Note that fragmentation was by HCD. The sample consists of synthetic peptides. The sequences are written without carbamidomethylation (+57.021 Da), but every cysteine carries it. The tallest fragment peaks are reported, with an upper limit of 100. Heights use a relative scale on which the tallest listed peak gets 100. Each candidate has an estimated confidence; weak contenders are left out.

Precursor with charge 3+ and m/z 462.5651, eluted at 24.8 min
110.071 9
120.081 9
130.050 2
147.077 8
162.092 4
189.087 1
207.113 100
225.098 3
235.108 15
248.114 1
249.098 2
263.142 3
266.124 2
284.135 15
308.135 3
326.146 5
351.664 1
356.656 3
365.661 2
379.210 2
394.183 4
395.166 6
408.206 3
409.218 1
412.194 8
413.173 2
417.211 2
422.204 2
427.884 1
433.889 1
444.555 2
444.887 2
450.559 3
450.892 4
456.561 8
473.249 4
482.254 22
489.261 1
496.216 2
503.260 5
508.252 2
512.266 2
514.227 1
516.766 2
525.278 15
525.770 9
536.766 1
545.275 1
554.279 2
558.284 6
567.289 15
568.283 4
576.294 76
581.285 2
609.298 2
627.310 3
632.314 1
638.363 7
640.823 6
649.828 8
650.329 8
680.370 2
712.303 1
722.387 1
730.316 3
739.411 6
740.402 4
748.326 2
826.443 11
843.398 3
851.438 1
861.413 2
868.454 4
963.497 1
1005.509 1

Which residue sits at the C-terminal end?
Residue: glutamine (Q).

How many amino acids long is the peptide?
The peptide has 12 residues.

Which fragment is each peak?
110.07 (immonium H), 120.08 (immonium F), 130.05 (y1-NH3), 147.08 (y1), 189.09 (int(TS)), 207.11 (a2), 225.10 (int(SH)), 235.11 (b2), 263.14 (y4^2), 266.12 (y2-H2O), 284.14 (y2), 308.14 (int(TSH-H2O)), 326.15 (int(TSH)), 365.66 (b7-H2O^2), 379.21 (int(IQH)), 394.18 (y3-H2O), 395.17 (y3-NH3), 412.19 (y3), 422.20 (b8-H2O^2), 456.56 (precursor-H2O^3), 473.25 (y8-H2O^2), 482.25 (y8^2), 508.25 (y4-NH3), 516.77 (y9-H2O^2), 525.28 (y4), 525.77 (y9^2), 567.29 (y10-H2O^2), 576.29 (y10^2), 638.36 (y5), 640.82 (y11-H2O^2), 649.83 (y11^2), 650.33 (y11^2 isotope), 722.39 (y6-NH3), 730.32 (b7-H2O), 739.41 (y6), 748.33 (b7), 826.44 (y7), 843.40 (b8-H2O), 861.41 (b8), 963.50 (y8)

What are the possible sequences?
{"SFTSHSTLIQHQ": "99%"}